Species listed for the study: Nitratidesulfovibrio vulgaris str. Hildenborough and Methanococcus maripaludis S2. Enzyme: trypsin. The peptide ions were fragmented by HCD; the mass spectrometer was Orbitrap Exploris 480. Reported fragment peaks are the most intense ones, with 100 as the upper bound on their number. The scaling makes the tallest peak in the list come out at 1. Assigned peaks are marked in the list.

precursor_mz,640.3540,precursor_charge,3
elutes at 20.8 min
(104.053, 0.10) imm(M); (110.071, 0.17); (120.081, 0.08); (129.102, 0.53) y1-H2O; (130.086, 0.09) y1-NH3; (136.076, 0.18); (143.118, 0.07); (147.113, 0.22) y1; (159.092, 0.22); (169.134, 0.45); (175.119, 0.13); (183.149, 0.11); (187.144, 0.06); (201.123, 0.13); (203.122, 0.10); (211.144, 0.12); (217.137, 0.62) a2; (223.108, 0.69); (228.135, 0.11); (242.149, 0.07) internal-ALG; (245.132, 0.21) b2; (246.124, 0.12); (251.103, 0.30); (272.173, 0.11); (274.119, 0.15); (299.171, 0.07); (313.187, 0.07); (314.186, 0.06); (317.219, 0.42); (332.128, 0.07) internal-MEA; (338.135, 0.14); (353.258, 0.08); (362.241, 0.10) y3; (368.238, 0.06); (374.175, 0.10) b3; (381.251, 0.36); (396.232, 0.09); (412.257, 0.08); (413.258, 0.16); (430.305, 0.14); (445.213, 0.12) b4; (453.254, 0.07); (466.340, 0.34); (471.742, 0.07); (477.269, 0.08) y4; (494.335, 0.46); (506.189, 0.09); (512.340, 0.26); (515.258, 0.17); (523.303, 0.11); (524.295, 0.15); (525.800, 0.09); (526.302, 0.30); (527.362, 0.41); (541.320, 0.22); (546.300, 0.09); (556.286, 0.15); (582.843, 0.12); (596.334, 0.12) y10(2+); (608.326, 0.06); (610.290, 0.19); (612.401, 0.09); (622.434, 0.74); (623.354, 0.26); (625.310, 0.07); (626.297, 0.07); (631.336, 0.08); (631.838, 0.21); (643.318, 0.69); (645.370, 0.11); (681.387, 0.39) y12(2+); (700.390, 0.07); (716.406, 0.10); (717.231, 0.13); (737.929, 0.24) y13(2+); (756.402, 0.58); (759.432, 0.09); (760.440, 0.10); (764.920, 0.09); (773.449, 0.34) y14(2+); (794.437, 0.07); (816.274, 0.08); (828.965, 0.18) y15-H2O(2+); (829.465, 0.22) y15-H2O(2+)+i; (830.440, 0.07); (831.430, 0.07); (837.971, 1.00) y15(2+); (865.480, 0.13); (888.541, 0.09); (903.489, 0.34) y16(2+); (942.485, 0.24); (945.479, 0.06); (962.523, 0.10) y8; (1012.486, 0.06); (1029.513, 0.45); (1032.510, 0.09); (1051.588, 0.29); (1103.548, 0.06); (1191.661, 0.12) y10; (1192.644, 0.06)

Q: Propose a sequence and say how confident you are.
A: LMEALGITKDELKDSKK, 90%
Probably mixed in: SYSWLSTGNHK (2+), giving 251.103: b2, 338.135: b3, 556.286: y5, 643.318: y6, 756.402: y7, 942.485: y8, 1029.513: y9